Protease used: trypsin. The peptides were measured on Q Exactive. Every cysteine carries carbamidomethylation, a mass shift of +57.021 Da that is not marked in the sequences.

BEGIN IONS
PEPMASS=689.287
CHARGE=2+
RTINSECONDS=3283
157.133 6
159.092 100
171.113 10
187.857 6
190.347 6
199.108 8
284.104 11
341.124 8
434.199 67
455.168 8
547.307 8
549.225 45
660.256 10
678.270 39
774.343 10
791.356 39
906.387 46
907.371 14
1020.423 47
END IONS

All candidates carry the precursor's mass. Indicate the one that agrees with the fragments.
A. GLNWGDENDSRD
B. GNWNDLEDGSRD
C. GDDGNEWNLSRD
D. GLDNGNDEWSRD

B

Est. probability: 0.99
Assignments:
159.092  imm(W)
341.124  b3-NH3+
434.199  y4+
455.168  b4-NH3+
549.225  y5+
660.256  y6-H2O+
678.270  y6+
791.356  y7+
906.387  y8+
1020.423  y9+